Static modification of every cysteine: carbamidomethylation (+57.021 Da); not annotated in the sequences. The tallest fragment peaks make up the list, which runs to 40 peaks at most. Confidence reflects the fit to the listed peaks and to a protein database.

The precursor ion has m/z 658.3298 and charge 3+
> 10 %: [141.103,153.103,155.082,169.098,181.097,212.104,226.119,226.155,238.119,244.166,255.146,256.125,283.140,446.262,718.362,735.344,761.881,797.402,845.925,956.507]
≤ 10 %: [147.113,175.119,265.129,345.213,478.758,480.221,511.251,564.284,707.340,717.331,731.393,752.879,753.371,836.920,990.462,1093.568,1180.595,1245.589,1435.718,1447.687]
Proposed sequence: GPGAPASPSASHPQGLDTTPK (high)
Formula: C84H133N25O30; Calculated mass: 1971.9650 Da; Precursor error: +1.3 ppm; Bonds covered: 14 of 20; Organism: Homo sapiens; Neutral mass: 1971.968 Da; Order not shown by the fragments: G1-P2, P8-A10, P13-Q14, G15-D17
Fragment matches: 141.103 = int. AP-CO, 147.113 = y1, 155.082 = b2, 169.098 = int. AP, 212.104 = b3, 226.119 = int. PQ, 226.155 = y2-H2O, 244.166 = y2, 255.146 = a4, 265.129 = b4-H2O, 283.140 = b4, 345.213 = y3, 446.262 = y4, 478.758 = y9²⁺, 480.221 = int. PSASH, 511.251 = int. PQGLD, 718.362 = y14²⁺, 731.393 = y7, 752.879 = y15-H2O²⁺, 753.371 = y15-NH3²⁺, 761.881 = y15²⁺, 797.402 = y16²⁺, 836.920 = y17-H2O²⁺, 845.925 = y17²⁺, 956.507 = y9, 1093.568 = y10, 1180.595 = y11, 1435.718 = y14

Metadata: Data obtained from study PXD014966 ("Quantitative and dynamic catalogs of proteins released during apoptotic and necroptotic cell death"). Species of origin: Homo sapiens. Sample details: time: 3 h; method: label-free. Proteolysis was carried out with trypsin. Acquired with HCD fragmentation.